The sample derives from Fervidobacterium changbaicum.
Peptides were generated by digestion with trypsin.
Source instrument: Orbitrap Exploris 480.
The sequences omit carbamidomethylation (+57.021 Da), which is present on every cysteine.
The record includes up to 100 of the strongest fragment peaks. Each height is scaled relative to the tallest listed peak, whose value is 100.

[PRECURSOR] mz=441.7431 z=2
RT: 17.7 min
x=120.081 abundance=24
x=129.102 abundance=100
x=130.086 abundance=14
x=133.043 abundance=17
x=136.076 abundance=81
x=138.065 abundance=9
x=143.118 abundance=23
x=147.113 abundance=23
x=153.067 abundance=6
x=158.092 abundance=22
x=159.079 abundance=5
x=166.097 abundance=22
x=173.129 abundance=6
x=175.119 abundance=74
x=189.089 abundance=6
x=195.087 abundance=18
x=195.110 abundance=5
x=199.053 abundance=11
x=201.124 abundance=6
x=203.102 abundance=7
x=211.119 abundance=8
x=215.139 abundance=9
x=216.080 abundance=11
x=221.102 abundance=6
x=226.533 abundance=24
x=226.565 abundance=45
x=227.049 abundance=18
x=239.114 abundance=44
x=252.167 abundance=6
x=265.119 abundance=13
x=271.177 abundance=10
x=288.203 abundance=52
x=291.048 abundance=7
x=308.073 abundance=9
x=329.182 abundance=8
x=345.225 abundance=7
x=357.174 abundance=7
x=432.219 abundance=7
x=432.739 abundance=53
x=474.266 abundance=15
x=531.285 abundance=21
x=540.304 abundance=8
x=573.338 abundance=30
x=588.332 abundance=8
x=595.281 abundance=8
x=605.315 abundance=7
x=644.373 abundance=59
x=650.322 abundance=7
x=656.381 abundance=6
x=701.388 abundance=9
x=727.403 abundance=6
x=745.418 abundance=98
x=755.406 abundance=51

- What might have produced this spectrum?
  1. HTINELR (0.98)

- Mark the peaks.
  y1	175.119
y2	288.203
y4	531.285
y5	644.373
y6	745.418
b2	239.114
b5	595.281
y1-NH3	158.092
y2-NH3	271.177
y6-H2O	727.403
b2-H2O	221.102
a2	211.119
p-H2O^2+	432.739
internal-TIN	329.182
internal-INE	357.174

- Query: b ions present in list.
  b2 and b5.

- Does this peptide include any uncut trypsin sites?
  No.